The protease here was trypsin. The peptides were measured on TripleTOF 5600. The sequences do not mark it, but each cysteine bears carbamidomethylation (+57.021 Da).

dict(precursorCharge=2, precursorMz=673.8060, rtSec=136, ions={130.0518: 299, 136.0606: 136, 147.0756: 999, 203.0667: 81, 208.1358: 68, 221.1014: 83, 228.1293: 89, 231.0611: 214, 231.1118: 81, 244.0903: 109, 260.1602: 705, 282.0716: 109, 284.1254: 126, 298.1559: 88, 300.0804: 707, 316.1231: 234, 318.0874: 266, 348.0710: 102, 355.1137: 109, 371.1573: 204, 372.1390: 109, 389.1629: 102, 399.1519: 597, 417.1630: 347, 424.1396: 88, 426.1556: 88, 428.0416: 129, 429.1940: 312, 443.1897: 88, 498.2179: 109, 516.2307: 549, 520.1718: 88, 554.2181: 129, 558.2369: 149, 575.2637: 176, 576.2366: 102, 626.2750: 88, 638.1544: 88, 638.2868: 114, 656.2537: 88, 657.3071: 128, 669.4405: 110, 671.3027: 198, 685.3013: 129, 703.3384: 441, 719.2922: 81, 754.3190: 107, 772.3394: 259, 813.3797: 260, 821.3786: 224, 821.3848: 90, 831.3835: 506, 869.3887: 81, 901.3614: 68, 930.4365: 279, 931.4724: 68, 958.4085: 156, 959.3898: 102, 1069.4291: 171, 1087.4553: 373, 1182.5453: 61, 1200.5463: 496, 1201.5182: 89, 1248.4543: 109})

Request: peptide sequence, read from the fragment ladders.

The precursor ion at m/z 673.8060 carries charge 2+, so its neutral mass is 1345.597 Da.

y series from the C-terminal end, starting value H2O + H+ (19.018):
y1 147.0756: +128.0578 = Q
y2 260.1602: +113.0846 = L/I
y? 575.2637: +315.1035 = tentatively E + W, order unknown
y? 703.3384: +128.0747 = Q
y? 831.3835: +128.0451 = Q
y? 930.4365: +99.0530 = V
From the final y ion to the whole peptide (MH+): 416.17 = a gap (residues unknown)

b series (read from the N-terminus; start 1.007, a proton):
b2 231.0611: +230.0538 = possibly D + D
b3 318.0874: +87.0263 = S
b4 417.1630: +99.0756 = V
b5 516.2307: +99.0677 = V
b7 772.3394: +256.1087 = possibly Q + Q
b? 958.4085: +186.0691 = tentatively W, or A + D, or E + G, order unknown
b? 1087.4553: +129.0468 = E
b? 1200.5463: +113.0910 = L/I
From the last b ion up to MH+ less water: 128.05 = Q

From these steps alone: [230.0538 Da]SVVQQ[186.0691 Da]ELQ. Any L could be I.

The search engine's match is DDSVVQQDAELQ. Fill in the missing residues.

DD weighs 230.054, for the gap of 230.0538.
DA weighs 186.064, for the gap of 186.0691.
Its calculated mass is 1345.600 Da, and the precursor gives 1345.597.

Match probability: 0.99
Peak identities: 147.0756 = y1, 300.0804 = b3-H2O, 260.1602 = y2, 399.1519 = b4-H2O, 516.2307 = b5, 831.3835 = y7, 1200.5463 = b11, 703.3384 = y6, 1087.4553 = b10, 417.1630 = b4, 429.1940 = DAEL internal, 130.0518 = y1-NH3, 930.4365 = y8, 318.0874 = b3, 813.3797 = y7-H2O, 772.3394 = b7, 231.0611 = b2, 575.2637 = y5, 1069.4291 = b10-H2O, 958.4085 = b9, 558.2369 = y5-NH3, 244.0903 = QD internal, 498.2179 = b5-H2O, 443.1897 = QQDA internal, 626.2750 = b6-H2O, 203.0667 = a2, 1182.5453 = b11-H2O